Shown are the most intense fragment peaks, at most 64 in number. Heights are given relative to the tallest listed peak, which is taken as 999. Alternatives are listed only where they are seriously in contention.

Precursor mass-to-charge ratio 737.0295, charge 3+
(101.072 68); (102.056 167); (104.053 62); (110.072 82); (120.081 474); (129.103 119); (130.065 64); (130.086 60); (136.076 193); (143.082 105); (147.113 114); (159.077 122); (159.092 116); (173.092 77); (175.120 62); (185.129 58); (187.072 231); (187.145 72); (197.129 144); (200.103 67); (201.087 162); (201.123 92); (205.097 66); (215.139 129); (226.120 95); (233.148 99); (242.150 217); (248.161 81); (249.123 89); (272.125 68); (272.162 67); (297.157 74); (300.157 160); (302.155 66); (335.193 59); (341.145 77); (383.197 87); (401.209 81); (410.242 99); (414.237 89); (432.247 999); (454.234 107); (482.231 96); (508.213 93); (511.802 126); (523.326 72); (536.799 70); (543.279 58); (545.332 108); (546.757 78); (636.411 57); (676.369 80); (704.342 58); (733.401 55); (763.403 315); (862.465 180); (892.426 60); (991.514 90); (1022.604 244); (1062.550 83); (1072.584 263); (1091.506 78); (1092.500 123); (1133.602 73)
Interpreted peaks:
imm(E)	102.056
imm(M)	104.053
imm(F)	120.081
y(1)-H2O	129.103
y(1)-NH3	130.086
int. AA	143.082
y(1)	147.113
a(2)	159.077
y(3)-H2O^2	159.092
int. TA	173.092
int. AL	185.129
b(2)	187.072
int. LT-CO	187.145
int. LT-H2O	197.129
int. AAG	200.103
int. EA	201.087
int. GF	205.097
int. LT	215.139
y(2)	248.161
int. AEA	272.125
a(3)	272.162
b(3)	300.157
y(3)	335.193
b(4)-H2O	383.197
b(4)	401.209
y(4)-H2O	414.237
y(4)	432.247
b(5)-H2O	454.234
b(6)	543.279
y(5)	545.332
y(6)	676.369
y(7)	763.403
y(8)	862.465
y(9)	991.514
y(10)	1062.550
Peptide: DALTAAGFEAEAAEVSMIPSTK
Est. probability: 99%
Mass error: +2.1 ppm
Observed mass: 2208.067 Da
Order taken from the database: D1-A2, G7-A12

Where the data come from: Enzymatic digestion was performed using trypsin. The mass spectrometer was Q Exactive.